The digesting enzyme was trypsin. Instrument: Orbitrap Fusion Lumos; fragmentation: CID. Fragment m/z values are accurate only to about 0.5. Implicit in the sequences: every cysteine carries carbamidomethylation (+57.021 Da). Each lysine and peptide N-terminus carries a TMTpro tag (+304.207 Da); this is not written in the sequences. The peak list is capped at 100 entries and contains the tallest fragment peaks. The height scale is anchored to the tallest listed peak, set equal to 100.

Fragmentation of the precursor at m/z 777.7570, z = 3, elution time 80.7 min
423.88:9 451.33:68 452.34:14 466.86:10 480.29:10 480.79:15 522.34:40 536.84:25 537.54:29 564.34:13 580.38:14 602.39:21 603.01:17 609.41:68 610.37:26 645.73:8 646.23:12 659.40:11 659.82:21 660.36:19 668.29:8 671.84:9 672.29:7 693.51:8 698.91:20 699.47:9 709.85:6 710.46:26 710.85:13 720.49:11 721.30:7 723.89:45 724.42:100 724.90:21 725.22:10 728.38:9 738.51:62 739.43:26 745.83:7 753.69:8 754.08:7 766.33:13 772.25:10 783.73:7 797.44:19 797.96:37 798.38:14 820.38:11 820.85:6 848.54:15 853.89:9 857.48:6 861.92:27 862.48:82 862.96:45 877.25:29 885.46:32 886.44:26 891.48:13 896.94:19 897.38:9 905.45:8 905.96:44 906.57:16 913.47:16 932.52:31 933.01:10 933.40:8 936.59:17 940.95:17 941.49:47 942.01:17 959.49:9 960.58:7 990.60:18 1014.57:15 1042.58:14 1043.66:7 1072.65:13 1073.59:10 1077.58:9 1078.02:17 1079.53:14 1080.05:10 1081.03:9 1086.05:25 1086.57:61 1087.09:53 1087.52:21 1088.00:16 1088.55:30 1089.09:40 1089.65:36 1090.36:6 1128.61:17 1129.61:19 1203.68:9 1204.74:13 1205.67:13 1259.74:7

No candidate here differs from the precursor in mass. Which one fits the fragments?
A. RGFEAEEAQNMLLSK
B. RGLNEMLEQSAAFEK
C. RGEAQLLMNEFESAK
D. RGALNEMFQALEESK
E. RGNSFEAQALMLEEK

C

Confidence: 99%
Ions assigned: 423.88 -> b5++, 451.33 -> y1, 452.34 -> y1 13C, 480.29 -> b6++, 522.34 -> y2, 536.84 -> b7++, 602.39 -> b8++, 609.41 -> y3, 610.37 -> y3 13C, 659.40 -> b9++, 723.89 -> b10++, 738.51 -> y4, 739.43 -> y4 13C, 797.44 -> b11++, 861.92 -> b12++, 885.46 -> y5, 905.96 -> b13++, 940.95 -> b14++, 959.49 -> b6, 1014.57 -> y6, 1072.65 -> b7, 1073.59 -> b7 13C, 1128.61 -> y7, 1203.68 -> b8, 1259.74 -> y8